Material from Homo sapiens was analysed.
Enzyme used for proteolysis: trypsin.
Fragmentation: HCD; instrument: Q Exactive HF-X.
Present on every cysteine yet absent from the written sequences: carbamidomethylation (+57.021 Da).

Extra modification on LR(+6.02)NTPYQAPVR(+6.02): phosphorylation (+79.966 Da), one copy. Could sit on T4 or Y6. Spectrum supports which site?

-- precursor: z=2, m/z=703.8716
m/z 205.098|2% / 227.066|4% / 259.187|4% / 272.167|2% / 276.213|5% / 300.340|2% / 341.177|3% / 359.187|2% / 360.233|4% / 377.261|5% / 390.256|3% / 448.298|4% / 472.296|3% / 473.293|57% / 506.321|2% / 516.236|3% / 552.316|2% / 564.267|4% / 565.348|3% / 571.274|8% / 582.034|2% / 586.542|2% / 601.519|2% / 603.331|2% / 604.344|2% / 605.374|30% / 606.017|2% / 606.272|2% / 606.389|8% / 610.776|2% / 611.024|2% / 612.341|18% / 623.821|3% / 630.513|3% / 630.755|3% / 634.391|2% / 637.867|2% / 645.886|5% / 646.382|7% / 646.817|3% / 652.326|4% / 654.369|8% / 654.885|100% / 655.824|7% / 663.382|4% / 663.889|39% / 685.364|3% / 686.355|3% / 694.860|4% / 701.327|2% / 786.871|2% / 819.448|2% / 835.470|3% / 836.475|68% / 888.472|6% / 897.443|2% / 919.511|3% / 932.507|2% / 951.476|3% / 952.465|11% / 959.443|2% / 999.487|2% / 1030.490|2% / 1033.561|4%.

When tested against b4 at 571.274 and y7 at 836.475, the placement at T4 holds and the placement at Y6 does not. The site turns out to be T4: LR(+6.02)NT(+79.97)PYQAPVR(+6.02).

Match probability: 99%
What each peak is:
b2-NH3 259.187
b2 276.213
y3-NH3 360.233
y3 377.261
b3 390.256
y4 448.298
b4-H3PO4 473.293
b9^2 564.267
b4 571.274
parent-H3PO4^2 654.885
parent-H2O^2 694.860
y7-NH3 819.448
y7 836.475
y8-H3PO4 919.511
b8-H3PO4 932.507
b7 959.443
y8-H2O 999.487
b8 1030.490
y9-H3PO4 1033.561